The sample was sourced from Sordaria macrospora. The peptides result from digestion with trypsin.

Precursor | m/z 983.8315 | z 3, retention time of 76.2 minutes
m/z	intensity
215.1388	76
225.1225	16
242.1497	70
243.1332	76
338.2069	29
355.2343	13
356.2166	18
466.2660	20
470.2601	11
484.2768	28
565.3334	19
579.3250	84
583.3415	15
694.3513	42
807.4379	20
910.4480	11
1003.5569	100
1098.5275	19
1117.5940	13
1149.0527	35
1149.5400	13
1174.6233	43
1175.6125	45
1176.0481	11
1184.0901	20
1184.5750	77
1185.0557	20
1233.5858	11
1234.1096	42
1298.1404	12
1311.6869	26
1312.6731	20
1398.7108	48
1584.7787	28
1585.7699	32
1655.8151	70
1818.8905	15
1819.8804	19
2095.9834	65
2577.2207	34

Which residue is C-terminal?
R, that is, arginine.

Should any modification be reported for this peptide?
Nope.

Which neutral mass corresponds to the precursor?
Neutral mass: 2948.473 Da; formula: (m/z − 1.00728) × 3.

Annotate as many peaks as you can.
a2 = 215.14, b2-H2O = 225.12, int(IQ) = 242.15, b2 = 243.13, b3-H2O = 338.21, int(IIQ) = 355.23, b3 = 356.22, b4-H2O = 466.27, b4 = 484.28, b5-H2O = 565.33, y4 = 579.33, b5 = 583.34, y5 = 694.35, y6 = 807.44, y8 = 1003.56, y9 = 1117.59, y10 = 1174.62, y11 = 1311.69, y12 = 1398.71, y14 = 1584.78, y14 13C = 1585.77, y15 = 1655.82, y16 = 1818.89, y16 13C = 1819.88, y18 = 2095.98, y23-NH3 = 2577.22

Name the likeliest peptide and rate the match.
1. EIIQVATVNYYAGESHGNPVIDYLQR (very strong, 99%)